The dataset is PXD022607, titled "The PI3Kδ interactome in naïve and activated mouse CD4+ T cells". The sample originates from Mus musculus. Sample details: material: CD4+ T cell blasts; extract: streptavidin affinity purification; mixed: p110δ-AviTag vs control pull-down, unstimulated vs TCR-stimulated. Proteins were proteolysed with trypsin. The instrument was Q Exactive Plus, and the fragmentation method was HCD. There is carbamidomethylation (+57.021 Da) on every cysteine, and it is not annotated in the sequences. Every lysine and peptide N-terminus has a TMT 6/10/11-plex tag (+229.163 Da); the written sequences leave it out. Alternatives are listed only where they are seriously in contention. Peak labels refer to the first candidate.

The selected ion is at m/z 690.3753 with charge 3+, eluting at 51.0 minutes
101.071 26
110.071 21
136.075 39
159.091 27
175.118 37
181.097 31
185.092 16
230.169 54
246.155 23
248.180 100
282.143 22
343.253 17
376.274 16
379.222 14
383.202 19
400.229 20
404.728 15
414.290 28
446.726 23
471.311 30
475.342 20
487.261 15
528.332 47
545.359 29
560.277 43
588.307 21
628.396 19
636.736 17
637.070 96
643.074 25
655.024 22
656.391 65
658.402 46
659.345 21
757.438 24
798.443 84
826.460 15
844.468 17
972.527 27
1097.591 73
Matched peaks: imm. Q (101.071); y1 (175.118); internal SP (185.092); whole tag (230.169); b1 (343.253); y3-17 (383.202); y3 (400.229); b2 (414.290); b3 (471.311); y4 (487.261); b4 (528.332); y5 (588.307); a5 (628.396); b5 (656.391); b6 (757.438); y7 (798.443); b7-18 (826.460); b7 (844.468); b8 (972.527); y10 (1097.591)
Sequences that fit:
1) LAGGQTSQPTTPLTSPQR | high
Mods: only the fixed ones; Calculated mass: 2068.1116 Da; Precursor error: -3.6 ppm; Matched intensity: 50%; Backbone bonds with an ion: 13 of 17; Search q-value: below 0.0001; Precursor neutral mass: 2068.104 Da